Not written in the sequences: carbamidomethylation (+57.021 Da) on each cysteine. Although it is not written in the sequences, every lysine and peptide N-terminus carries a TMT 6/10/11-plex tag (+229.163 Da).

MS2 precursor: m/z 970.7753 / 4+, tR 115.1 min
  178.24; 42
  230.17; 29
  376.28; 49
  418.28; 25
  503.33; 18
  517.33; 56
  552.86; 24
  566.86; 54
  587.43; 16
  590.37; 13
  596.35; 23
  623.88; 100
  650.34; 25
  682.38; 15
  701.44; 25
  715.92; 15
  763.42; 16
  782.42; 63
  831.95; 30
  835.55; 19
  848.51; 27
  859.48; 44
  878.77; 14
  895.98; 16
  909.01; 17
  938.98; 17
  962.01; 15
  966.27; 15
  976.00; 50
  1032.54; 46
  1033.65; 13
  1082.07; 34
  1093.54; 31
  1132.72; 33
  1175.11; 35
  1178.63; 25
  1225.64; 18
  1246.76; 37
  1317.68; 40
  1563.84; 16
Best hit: KTFPTVNPSTGEVICQVAEGDKEDVDK (0.99)
Formula: C158[13C]16H283N37[15N]4O55S
Calculated monoisotopic mass: 3879.0747 Da
Error: -0.7 ppm
Intensity explained: 78%
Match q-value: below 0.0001
Source protein: Aldehyde dehydrogenase domain-containing protein (ALDH2, A0ABI8ADG5)
Stretches of unproven order: T2-F3, P4-T5, P8-S9, G11-E12, A18-E19, G20-D21, K22-D24, V25-D26
Assigned peaks:
623.88: b7^2+
782.42: y10^2+
517.33: b5^2+
566.86: b6^2+
976.00: y13^2+
376.28: y1
1032.54: y14^2+
859.48: b12^2+
1317.68: y20^2+
1246.76: b7
1175.11: y17^2+
1082.07: y15^2+
1132.72: b6
831.95: y11^2+
230.17: intact tag
418.28: b3^2+
596.35: y6^2+
835.55: b3
1225.64: y18^2+
909.01: b13^2+
895.98: y12^2+
1563.84: y10
587.43: b1
682.38: y8^2+
966.27: prec-H2O^4+
715.92: b9^2+
878.77: y20^3+
590.37: y3
1033.65: b5

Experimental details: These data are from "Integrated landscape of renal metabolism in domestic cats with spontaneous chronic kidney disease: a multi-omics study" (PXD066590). The sample was prepared from Felis catus. Protein cleavage by trypsin. Mass spectrometer used: Orbitrap Fusion Lumos.